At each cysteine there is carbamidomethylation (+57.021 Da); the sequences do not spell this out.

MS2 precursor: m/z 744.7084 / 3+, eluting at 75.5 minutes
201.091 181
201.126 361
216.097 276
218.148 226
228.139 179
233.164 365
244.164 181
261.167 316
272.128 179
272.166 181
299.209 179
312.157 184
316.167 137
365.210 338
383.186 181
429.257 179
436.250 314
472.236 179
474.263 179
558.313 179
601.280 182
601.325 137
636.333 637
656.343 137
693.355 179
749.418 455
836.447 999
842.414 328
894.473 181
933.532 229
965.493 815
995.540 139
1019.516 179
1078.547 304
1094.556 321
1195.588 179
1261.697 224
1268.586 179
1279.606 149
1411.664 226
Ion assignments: y(8) at 836.447 | y(9) at 965.493 | y(6) at 636.333 | y(7) at 749.418 | a(2) at 233.164 | y(2)-NH3 at 201.126 | y(10) at 1094.556 | y(4) at 436.250 | y(2) at 218.148 | y(13) at 1411.664 | b(5) at 474.263 | b(10)-H2O at 1019.516 | y(11) at 1195.588 | y(12)-NH3 at 1279.606
Interpretation: LFVGGLSFDTTEESLAEAFAK
Est. probability: 99%
Mods: none
Formula: C102H154N22O34
Matched intensity: 51%
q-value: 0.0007

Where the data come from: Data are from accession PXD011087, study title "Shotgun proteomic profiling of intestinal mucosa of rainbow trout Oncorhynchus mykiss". The sample derives from Oncorhynchus mykiss. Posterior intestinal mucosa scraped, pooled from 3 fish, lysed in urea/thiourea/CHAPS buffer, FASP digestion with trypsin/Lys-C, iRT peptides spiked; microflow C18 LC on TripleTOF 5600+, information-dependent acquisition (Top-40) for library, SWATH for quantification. Experimental condition: material: posterior intestinal mucosa; treatment: Yersinia ruckeri biotype 2 (A7959-11) bath exposure; time: 3 days post exposure; extract: FASP tryptic digest. Digestion was done with trypsin. The spectra were recorded on TripleTOF 5600.